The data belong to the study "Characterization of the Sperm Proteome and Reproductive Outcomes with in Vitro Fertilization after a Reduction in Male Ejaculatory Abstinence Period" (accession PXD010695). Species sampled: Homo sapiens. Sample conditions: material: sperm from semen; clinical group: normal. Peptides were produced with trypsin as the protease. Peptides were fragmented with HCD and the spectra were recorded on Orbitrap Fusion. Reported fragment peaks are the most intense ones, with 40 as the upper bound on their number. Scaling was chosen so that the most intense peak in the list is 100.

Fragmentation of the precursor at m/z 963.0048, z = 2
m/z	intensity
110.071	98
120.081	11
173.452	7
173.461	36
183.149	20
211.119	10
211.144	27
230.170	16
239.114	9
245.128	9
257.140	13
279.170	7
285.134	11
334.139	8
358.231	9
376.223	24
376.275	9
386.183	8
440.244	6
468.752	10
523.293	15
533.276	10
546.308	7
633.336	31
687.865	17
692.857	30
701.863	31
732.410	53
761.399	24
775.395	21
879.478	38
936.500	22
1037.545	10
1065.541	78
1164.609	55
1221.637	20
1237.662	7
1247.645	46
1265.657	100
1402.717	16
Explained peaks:
1265.66: b10
110.07: imm H
1065.54: b8
1164.61: b9
732.41: b5
1247.65: b10-H2O
879.48: b6
701.86: b11²⁺
633.34: b4
692.86: b11-H2O²⁺
211.14: PL internal
761.40: y6
376.22: y3
936.50: b7
775.40: b12²⁺
183.15: PL-CO internal
230.17: tag ion
1402.72: b11
523.29: y4
257.14: HF-CO internal
285.13: HF internal
120.08: imm F
1037.55: a8
211.12: TH-CO internal
358.23: b1
245.13: FP internal
239.11: TH internal
334.14: FGE internal
386.18: THF internal
1237.66: a10
279.17: y2
546.31: b3
Rank 1: [+229.1629]-QSTSVFGEVTHFPLF
Probability correct: 99%
Modified residues: a TMT 6/10/11-plex tag on the N-terminus; Calculated monoisotopic mass: 1923.9934 Da; Precursor error: +0.9 ppm; Share of listed intensity explained: 88%; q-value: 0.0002; From protein: Sperm microtubule associated protein 1 (SPMAP1, A8MV24); Precursor neutral mass: 1923.995 Da; Residues whose order the peaks leave open: S2-T3, L14-F15